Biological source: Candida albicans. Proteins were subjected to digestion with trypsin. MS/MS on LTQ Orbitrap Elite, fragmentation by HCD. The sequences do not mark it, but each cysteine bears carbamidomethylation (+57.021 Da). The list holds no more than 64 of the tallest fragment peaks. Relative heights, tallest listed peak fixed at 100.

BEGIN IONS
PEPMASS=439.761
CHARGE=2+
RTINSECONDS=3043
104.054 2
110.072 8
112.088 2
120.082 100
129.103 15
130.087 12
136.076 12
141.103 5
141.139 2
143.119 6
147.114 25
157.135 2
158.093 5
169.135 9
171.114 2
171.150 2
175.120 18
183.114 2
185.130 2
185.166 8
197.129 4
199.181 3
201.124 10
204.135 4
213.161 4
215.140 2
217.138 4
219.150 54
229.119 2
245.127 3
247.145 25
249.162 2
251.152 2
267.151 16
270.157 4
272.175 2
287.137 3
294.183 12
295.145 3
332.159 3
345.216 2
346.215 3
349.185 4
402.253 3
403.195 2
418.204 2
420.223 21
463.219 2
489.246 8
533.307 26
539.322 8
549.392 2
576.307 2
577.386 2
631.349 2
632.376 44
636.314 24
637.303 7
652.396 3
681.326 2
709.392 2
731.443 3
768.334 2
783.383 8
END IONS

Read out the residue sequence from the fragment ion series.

The precursor sits at m/z 439.761 with charge 2+, so the neutral mass is 877.507 Da.

y series, C-terminal end first, starting from the mass of water plus a proton (19.018):
y1 175.120: +156.102 = R
y3 349.185: +174.065 = perhaps S + S
y4 420.223: +71.038 = A
y5 533.307: +113.084 = L/I
y6 632.376: +99.069 = V
y7 731.443: +99.067 = V
Delta mass, final y ion to intact peptide (MH+): 147.07 = F

From the N-terminus, the b series, with one proton (1.007) as its origin:
b2 247.145: +246.138 = a gap that could be F + V
b3 346.215: +99.070 = V

Together the steps give FVVLA[174.065]R, with each open stretch written as its mass. L is written for L/I.

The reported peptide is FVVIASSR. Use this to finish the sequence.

SS accounts for the 174.065 gap (calc. 174.064).
Peptide mass: 877.502 Da (calculated).

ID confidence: 99%
Fragment annotation: 112.088 R-NH3 immonium; 120.082 F immonium; 157.135 int IA-CO; 158.093 y1-NH3; 175.120 y1; 185.130 int IA; 185.166 int VI-CO; 213.161 int VI; 219.150 a2; 245.127 y2-NH3; 247.145 b2; 332.159 y3-NH3; 346.215 b3; 349.185 y3; 403.195 y4-NH3; 420.223 y4; 533.307 y5; 632.376 y6; 731.443 y7